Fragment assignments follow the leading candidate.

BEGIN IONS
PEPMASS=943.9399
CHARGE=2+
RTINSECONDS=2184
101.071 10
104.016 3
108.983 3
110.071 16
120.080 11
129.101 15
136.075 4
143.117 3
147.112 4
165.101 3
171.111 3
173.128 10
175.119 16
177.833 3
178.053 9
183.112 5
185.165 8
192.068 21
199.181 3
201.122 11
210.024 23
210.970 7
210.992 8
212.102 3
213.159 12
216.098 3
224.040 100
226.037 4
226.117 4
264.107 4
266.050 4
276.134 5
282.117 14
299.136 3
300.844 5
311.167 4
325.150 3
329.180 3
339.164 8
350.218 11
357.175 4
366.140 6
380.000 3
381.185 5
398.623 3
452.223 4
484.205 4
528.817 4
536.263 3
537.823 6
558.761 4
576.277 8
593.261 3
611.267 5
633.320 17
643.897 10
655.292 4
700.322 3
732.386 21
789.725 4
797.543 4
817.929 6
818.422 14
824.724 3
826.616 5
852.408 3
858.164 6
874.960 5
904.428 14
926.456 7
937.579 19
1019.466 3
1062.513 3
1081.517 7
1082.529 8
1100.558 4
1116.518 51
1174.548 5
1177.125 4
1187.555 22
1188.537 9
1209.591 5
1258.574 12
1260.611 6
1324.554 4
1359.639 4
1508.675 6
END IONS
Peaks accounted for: y1+ (175.12) | y4+ (536.26) | y5+ (633.32) | y6+ (732.39) | y8+ (904.43) | y9+ (1019.47) | y10+ (1116.52) | y10++ (558.76) | y11+ (1187.56) | y12+ (1258.57) | y13+ (1359.64) | b3+ (357.18) | b7+ (700.32) | b3-H2O+ (339.16) | b6-H2O+ (611.27) | a2+ (201.12) | a3+ (329.18) | int PDGDV (484.21) | imm Q (101.07)
Candidate: EVQGNTAAPDGDVPVMMR
Reliability: near certain
Modified residues: none
Error: -0.5 ppm
Bonds covered: 11 of 17
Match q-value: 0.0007
Measured neutral mass: 1885.865 Da

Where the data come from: The protease used was trypsin. Spectra from Q Exactive HF.